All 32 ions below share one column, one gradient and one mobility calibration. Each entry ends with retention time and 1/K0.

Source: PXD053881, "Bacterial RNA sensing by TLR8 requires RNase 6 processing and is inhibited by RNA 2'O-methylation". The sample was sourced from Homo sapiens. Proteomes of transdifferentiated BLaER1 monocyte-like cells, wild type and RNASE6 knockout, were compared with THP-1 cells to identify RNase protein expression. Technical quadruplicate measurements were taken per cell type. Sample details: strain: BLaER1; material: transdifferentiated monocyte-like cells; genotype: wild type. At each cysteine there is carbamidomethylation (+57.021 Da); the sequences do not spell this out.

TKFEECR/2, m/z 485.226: 5.7 min, 1/K0 0.807
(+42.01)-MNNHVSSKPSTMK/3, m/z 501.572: 10.0 min, 1/K0 0.817
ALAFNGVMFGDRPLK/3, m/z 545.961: 68.5 min, 1/K0 0.834
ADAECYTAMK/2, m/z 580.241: 17.0 min, 1/K0 0.866
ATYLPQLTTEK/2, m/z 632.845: 47.7 min, 1/K0 0.928
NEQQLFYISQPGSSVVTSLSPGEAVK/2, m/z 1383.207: 80.6 min, 1/K0 1.377
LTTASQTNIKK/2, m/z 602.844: 6.9 min, 1/K0 0.915
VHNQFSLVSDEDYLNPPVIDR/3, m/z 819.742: 74.2 min, 1/K0 0.956
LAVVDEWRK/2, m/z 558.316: 35.3 min, 1/K0 0.896
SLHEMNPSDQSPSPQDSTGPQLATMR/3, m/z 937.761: 44.9 min, 1/K0 0.955
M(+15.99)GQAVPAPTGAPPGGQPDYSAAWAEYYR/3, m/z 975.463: 74.0 min, 1/K0 1.010
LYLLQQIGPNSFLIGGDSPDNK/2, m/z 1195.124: 87.9 min, 1/K0 1.271
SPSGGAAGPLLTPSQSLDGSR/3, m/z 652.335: 51.7 min, 1/K0 0.911
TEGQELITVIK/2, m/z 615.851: 53.6 min, 1/K0 0.907
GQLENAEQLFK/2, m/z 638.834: 57.1 min, 1/K0 0.945
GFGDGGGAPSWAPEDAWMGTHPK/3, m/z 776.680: 70.5 min, 1/K0 0.973
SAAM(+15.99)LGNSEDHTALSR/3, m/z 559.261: 16.1 min, 1/K0 0.846
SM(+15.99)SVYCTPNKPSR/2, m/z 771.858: 9.6 min, 1/K0 1.000
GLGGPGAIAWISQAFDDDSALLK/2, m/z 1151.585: 94.2 min, 1/K0 1.257
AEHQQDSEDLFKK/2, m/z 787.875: 11.1 min, 1/K0 1.020
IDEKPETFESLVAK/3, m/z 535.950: 52.0 min, 1/K0 0.825
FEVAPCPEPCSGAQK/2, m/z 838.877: 34.1 min, 1/K0 1.024
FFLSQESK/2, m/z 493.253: 34.3 min, 1/K0 0.830
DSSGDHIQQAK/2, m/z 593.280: 2.8 min, 1/K0 0.892
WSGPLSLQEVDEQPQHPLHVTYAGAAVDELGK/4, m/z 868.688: 74.5 min, 1/K0 0.917
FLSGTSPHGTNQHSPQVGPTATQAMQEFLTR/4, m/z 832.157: 69.8 min, 1/K0 0.904
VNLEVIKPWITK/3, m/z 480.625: 69.1 min, 1/K0 0.850
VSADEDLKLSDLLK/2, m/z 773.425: 69.2 min, 1/K0 1.087
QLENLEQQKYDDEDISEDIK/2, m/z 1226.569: 52.5 min, 1/K0 1.257
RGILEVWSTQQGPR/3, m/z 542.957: 52.9 min, 1/K0 0.809
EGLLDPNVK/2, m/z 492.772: 35.3 min, 1/K0 0.834
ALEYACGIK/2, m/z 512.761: 27.8 min, 1/K0 0.852